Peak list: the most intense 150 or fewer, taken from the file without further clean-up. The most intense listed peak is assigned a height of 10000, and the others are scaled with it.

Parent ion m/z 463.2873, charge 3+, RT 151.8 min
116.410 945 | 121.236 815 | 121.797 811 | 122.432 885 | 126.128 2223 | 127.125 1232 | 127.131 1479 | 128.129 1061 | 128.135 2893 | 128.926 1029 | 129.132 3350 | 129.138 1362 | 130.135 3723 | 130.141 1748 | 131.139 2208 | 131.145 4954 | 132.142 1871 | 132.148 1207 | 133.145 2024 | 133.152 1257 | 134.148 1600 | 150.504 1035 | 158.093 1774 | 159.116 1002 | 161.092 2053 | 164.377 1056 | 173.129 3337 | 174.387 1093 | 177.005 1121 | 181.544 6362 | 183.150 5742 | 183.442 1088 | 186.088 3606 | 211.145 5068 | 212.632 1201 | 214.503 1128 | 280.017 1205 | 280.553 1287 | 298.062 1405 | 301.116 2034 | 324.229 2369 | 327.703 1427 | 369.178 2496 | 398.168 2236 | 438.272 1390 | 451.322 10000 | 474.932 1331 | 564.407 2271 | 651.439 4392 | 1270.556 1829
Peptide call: NADPILISLK[TMTpro]
Match probability: 99%
Formula: C57[13C]7H111N13[15N]2O18
Precursor mass error: -0.5 ppm
Bonds covered: 6 of 9
Identified fragments: 451.322 = y1 | 131.145 = tag reporter | 651.439 = y3 | 130.135 = tag reporter | 186.088 = b2 | 129.132 = tag reporter | 128.135 = tag reporter | 324.229 = internal PIL | 564.407 = y2 | 398.168 = b4 | 126.128 = tag reporter | 131.139 = tag reporter | 301.116 = b3 | 133.145 = tag reporter | 132.142 = tag reporter | 158.093 = a2 | 130.141 = tag reporter | 134.148 = tag reporter | 127.131 = tag reporter | 129.138 = tag reporter | 133.152 = tag reporter | 127.125 = tag reporter | 132.148 = tag reporter | 128.129 = tag reporter

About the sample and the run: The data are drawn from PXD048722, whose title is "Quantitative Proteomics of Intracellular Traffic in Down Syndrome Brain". The sample comes from Mus musculus. Experimental condition: strain: Ts65Dn x B6C3F1 offspring; material: cerebral cortex synaptic fraction; extract: Triton-insoluble synaptic fraction. Digested with trypsin. Instrument of acquisition: Orbitrap Fusion.